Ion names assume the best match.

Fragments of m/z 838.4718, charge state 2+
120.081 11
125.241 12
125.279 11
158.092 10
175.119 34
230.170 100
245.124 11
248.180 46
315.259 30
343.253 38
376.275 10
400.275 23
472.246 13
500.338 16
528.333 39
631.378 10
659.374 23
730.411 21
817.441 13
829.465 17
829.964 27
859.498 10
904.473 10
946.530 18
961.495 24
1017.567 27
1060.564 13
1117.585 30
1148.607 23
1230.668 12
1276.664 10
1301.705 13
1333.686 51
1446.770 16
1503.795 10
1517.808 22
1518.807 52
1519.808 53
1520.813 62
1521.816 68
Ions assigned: 175.119: y1, 859.498: y9, 946.530: y10, 1017.567: y11, 1148.607: y12, 1276.664: y13, 1333.686: y14, 343.253: b1, 400.275: b2, 528.333: b3, 659.374: b4, 730.411: b5, 817.441: b6, 904.473: b7, 961.495: b8, 1060.564: b9, 1117.585: b10, 1230.668: b11, 1301.705: b12, 158.092: y1-NH3, 245.124: y2-NH3, 315.259: a1, 500.338: a3, 631.378: a4, 829.465: precursor-H2O++, 829.964: precursor-NH3++, 230.170: intact tag
Possible sequences:
1) (tmt)-LGQMASSGVGLALSR, probability 0.99
PTMs: a TMT 6/10/11-plex tag on the N-terminus | Chemical formula: C68[13C]4H127N20[15N]O22S | Calculated monoisotopic mass: 1674.9290 Da | Share of listed intensity explained: 63% | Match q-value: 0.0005 | Protein match: Perilipin (plin3, A0A8C5F960) | Position in protein: 173-187 | Species: Gadus morhua | Observed mass: 1674.929 Da

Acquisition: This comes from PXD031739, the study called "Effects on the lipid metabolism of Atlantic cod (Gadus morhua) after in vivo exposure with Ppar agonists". The sample under study is from Gadus morhua. Digestion protease: trypsin. Acquisition: HCD on Q Exactive.